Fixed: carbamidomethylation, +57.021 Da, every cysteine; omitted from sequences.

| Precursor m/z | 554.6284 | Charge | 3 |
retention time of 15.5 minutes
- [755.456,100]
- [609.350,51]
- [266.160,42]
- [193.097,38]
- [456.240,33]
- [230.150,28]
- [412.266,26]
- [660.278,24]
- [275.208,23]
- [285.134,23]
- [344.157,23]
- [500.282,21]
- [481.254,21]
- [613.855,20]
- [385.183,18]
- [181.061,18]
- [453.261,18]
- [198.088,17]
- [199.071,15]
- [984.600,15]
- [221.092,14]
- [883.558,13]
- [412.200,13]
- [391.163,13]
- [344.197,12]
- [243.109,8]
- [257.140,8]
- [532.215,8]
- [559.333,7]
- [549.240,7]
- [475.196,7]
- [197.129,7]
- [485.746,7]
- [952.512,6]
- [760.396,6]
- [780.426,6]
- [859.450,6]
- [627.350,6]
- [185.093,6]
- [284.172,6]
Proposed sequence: QSGYGGQTKPVFHKK
Confidence: 99%
Monoisotopic mass: 1660.8685 Da
Share of listed intensity explained: 53%
Backbone bonds with an ion: 7 of 14
From protein: Putative 60S ribosomal protein L44 (LMXM_13_1670, E9APJ1)
Protein positions: 47-61
Species: Leishmania mexicana
Precursor neutral mass: 1660.863 Da
Stretches of unproven order: Q1-Y4, G5-Q7, P10-V11
Interpreted peaks:
198.088,b2-H2O
199.071,b2-NH3
243.109,int GGQ
275.208,y2
344.157,int GGQT
344.197,int PVF
412.266,y3
475.196,b5-H2O
481.254,int PVFH
532.215,b6-H2O
559.333,y4
609.350,int PVFHK
613.855,y11(2+)
660.278,b7-H2O
755.456,y6
883.558,y7
984.600,y8

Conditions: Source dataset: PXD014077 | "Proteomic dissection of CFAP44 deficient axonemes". organism=Leishmania mexicana MHOM/GT/2001/U1103. Promastigotes extracted with 1% octylglucoside, then 1M NaCl; flagellar skeletons purified by sucrose gradient centrifugation; FASP tryptic digestion; LC-MS/MS on Q Exactive; label-free quantitation (SINQ). Sample conditions: strain: MHOM/GT/2001/U1103 Cas9 T7; material: flagellar skeletons (axonemes) of promastigotes; genotype: parental (Cas9 T7); extract: detergent- and salt-insoluble flagellar skeleton fraction. Digestion protease: trypsin. Instrument = Q Exactive; fragmentation = HCD.